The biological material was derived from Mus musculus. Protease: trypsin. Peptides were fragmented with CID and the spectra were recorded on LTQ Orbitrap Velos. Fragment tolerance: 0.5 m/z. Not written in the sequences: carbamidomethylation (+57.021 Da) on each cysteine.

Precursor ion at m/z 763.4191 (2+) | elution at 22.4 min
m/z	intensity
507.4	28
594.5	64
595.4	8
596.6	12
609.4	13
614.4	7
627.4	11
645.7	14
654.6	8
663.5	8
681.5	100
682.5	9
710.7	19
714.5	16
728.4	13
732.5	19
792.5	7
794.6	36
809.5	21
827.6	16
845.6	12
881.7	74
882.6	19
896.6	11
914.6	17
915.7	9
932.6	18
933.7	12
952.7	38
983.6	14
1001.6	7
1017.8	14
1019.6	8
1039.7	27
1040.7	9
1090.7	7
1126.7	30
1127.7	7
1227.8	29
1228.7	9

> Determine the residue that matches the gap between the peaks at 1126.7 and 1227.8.
The gap is 101.1, which matches threonine (T), residue mass 101.0.

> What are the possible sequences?
AGAVTSSASLSSPALAK(+8), probability 99%

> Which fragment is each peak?
681.5 = y7, 881.7 = y9, 594.5 = y6, 952.7 = y10, 794.6 = y8, 1126.7 = y12, 1227.8 = y13, 507.4 = y5, 1039.7 = y11, 732.5 = b9, 882.6 = y9 M+1, 932.6 = b11, 914.6 = b11-H2O, 714.5 = b9-H2O, 827.6 = b10-H2O, 845.6 = b10, 933.7 = b11 M+1, 627.4 = b8-H2O, 1228.7 = y13 M+1, 1040.7 = y11 M+1, 682.5 = y7 M+1, 915.7 = b11-H2O M+1, 595.4 = y6 M+1, 663.5 = y7-H2O, 1019.6 = b12, 1127.7 = y12 M+1, 1001.6 = b12-H2O, 614.4 = y13 2+